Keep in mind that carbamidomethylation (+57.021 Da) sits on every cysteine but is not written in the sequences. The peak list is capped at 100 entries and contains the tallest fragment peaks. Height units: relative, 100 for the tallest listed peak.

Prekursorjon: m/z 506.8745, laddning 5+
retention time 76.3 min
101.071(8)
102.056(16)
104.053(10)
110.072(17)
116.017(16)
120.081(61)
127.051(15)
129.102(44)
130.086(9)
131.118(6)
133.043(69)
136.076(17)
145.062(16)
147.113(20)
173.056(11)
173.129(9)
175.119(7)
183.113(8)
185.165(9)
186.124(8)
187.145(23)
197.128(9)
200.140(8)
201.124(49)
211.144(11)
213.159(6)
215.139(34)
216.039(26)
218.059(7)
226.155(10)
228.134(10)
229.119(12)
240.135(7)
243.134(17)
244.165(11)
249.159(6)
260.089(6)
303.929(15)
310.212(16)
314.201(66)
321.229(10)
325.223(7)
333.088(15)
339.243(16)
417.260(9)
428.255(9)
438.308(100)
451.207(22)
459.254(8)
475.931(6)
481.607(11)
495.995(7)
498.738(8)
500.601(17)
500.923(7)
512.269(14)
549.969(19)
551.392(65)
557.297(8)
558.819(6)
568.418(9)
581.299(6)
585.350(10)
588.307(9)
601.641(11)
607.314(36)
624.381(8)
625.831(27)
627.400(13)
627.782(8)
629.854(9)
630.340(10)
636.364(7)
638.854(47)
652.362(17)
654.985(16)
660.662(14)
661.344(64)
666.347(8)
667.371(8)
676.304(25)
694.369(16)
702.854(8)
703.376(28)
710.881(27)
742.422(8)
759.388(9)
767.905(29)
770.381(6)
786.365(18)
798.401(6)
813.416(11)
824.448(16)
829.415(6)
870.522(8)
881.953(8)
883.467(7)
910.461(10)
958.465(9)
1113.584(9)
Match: KPLVLCGDLNVAHEEIDLRNPK
Posterior probability: 99%
Close rivals: n/a
Modifications: only the fixed ones; Theoretical neutral mass: 2529.3373 Da; Mass error: -0.5 ppm; Cleavages seen: 17 of 21; Protein's organism: Mus musculus
Fragment matches: 102.056 (E immonium), 110.072 (H immonium), 129.102 (y1-H2O), 130.086 (y1-NH3), 133.043 (C(cam) immonium), 145.062 (internal GD-CO), 147.113 (y1), 173.056 (internal GD), 185.165 (internal LV-CO), 200.140 (internal LN-CO), 201.124 (internal DL-CO), 211.144 (b4-NH3 2+), 213.159 (internal LV), 215.139 (internal EI-CO), 218.059 (internal CG), 226.155 (b2), 228.134 (internal LN), 229.119 (internal DL), 243.134 (internal EI), 244.165 (y2), 310.212 (internal PLV), 314.201 (y5 2+), 321.229 (b3-H2O), 333.088 (internal CGD), 339.243 (b3), 428.255 (y7 2+), 438.308 (b4), 512.269 (y13 3+), 549.969 (y14 3+), 551.392 (b5), 557.297 (y9 2+), 588.307 (y15 3+), 607.314 (y16 3+), 625.831 (y10 2+), 627.400 (y5), 660.662 (y17 3+), 661.344 (y11 2+), 710.881 (y12 2+), 742.422 (y6), 759.388 (y13-NH3 2+), 767.905 (y13 2+), 824.448 (y14 2+), 829.415 (b15-H2O 2+), 881.953 (y15 2+), 883.467 (b8), 910.461 (y16 2+), 1113.584 (y9)

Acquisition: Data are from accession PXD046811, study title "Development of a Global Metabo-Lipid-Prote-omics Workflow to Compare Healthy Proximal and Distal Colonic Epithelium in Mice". Taxon: Mus musculus. Sample details: genotype: wild type; health: healthy. The protease used was trypsin. MS2 spectra: HCD, acquired on Q Exactive HF-X.